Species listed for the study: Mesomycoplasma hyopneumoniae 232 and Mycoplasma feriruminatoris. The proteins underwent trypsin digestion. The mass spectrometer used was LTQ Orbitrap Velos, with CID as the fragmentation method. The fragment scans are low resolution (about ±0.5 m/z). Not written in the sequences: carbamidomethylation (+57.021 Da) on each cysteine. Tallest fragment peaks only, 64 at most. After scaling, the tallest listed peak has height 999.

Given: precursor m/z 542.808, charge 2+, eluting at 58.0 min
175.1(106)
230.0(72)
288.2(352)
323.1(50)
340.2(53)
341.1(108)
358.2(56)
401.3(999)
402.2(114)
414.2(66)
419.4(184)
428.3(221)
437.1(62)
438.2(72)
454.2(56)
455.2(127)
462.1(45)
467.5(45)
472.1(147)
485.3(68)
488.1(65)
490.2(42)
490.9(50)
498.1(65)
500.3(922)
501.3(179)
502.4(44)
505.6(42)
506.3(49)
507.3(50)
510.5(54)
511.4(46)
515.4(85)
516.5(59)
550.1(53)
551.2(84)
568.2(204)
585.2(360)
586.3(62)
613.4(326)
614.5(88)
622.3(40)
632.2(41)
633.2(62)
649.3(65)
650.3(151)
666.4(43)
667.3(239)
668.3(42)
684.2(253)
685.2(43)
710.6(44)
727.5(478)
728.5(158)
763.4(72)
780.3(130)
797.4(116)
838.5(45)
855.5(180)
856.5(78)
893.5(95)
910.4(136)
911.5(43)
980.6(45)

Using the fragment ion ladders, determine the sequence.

The 2+ precursor ion, m/z 542.808, has neutral mass 1083.601 Da.

y series, reading in from the C-terminus, initial value water plus a proton (19.018):
y1 175.1: +156.1 = R
y2 288.2: +113.1 = L/I
y3 401.3: +113.1 = L/I
y4 500.3: +99.0 = V
y5 613.4: +113.1 = L/I
y6 727.5: +114.1 = N
y7 855.5: +128.0 = K/Q
Subtracting the last y ion from MH+: 229.1 = a mass that would fit D + N, or K/Q + T

Reading the b ions from the N-terminus, with a proton (1.007) as the start:
b2 230.0: +229.0 = a mass that would fit D + N, or K/Q + T
b3 358.2: +128.2 = K/Q
b4 472.1: +113.9 = N
b5 585.2: +113.1 = L/I
b6 684.2: +99.0 = V
b7 797.4: +113.2 = L/I
b8 910.4: +113.0 = L/I
From: last b ion; to: whole peptide (MH+ - H2O); difference: 156.2 = R

The steps fix (229.0 Da)(K/Q)NLVLLR, where a mass stands for residues that they leave open. L = Leu or Ile.

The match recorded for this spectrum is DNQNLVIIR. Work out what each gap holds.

229.0: DN, 229.070 by calculation
The whole peptide comes to 1083.604 Da, against 1083.601 measured.

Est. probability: 99%
Assigned peaks: y1 175.1, y2 288.2, y3 401.3, y4 500.3, y5 613.4, y6 727.5, y7 855.5, y7(2+) 428.3, y8(2+) 485.3, b2 230.0, b3 358.2, b4 472.1, b5 585.2, b6 684.2, b7 797.4, b8 910.4, y7-NH3 838.5, b3-H2O 340.2, b3-NH3 341.1, b4-H2O 454.2, b4-NH3 455.2, b5-NH3 568.2, b6-NH3 667.3, b7-NH3 780.3, b8-NH3 893.5, y3 iso1 402.2, y4 iso1 501.3, b5 iso1 586.3, y5 iso1 614.5, b6-NH3 iso1 668.3, b6 iso1 685.2, y6 iso1 728.5, y7 iso1 856.5, b8 iso1 911.5